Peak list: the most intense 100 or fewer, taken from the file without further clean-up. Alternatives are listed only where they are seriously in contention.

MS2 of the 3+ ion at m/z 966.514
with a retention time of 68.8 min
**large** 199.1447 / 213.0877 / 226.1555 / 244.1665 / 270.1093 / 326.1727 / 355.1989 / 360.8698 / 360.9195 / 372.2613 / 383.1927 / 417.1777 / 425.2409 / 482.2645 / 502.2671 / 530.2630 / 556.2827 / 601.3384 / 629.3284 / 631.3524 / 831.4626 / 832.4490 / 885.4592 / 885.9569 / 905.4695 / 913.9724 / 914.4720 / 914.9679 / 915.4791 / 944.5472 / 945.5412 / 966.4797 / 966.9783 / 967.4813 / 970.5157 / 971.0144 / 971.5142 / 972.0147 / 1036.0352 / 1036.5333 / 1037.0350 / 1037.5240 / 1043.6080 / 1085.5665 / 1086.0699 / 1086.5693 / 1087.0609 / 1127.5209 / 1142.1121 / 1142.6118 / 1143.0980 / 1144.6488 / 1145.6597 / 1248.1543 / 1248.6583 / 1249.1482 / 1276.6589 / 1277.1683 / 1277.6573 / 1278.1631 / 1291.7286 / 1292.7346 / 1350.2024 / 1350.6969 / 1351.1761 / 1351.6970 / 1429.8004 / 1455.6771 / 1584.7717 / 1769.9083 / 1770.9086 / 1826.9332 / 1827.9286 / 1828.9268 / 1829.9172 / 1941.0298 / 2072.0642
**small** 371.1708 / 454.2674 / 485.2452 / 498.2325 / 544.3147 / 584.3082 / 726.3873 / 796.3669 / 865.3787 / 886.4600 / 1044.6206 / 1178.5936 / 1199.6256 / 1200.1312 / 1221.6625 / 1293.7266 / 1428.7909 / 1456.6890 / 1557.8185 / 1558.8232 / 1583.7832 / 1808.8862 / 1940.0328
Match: VVFGPDLVMLGPDEHFTVLSLSGDKPK (confidence 99%)
Mods: none | Molecular formula: C133H209N31O39S | Theoretical neutral mass: 2896.5045 Da | Matched intensity: 74% | Residues the ladder does not order: P12-D13, S20-L21, G23-D24, P26-K27
Fragment matches:
mz,ion
244.17,y(2)
372.26,y(3)
544.31,y(5)
631.35,y(6)
831.46,y(8)
944.55,y(9)
1043.61,y(10)
1144.65,y(11)
1291.73,y(12)
1428.79,y(13)
1557.82,y(14)
1769.91,y(16)
885.46,y(16)^2
1826.93,y(17)
913.97,y(17)^2
1940.03,y(18)
970.52,y(18)^2
1036.04,y(19)^2
1085.57,y(20)^2
1142.11,y(21)^2
1199.63,y(22)^2
1248.15,y(23)^2
1276.66,y(24)^2
1350.20,y(25)^2
199.14,b(2)
226.16,y(2)-18
905.47,y(17)-17^2
213.09,internal PD
270.11,internal GPD
326.17,internal PDL
383.19,internal GPDL
417.18,internal FGPD
425.24,internal PDLV
556.28,internal PDLVM
885.96,y(16)^2+i
886.46,y(16)^2+2i
914.47,y(17)^2+i
914.97,y(17)^2+2i
971.01,y(18)^2+i
971.51,y(18)^2+2i
972.01,y(18)^2+3i
1036.53,y(19)^2+i
1037.04,y(19)^2+2i
1044.62,y(10)+i
1086.07,y(20)^2+i
1086.57,y(20)^2+2i
1142.61,y(21)^2+i
1145.66,y(11)+i
1200.13,y(22)^2+i
1248.66,y(23)^2+i
1277.17,y(24)^2+i
1292.73,y(12)+i
1350.70,y(25)^2+i
1558.82,y(14)+i
1770.91,y(16)+i
1827.93,y(17)+i
1828.93,y(17)+2i
1829.92,y(17)+3i
1941.03,y(18)+i

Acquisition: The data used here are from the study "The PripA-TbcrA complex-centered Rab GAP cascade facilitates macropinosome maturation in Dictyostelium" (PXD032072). The sample was sourced from Dictyostelium discoideum. The proteins underwent trypsin digestion. Which instrument and fragmentation? Q Exactive and HCD.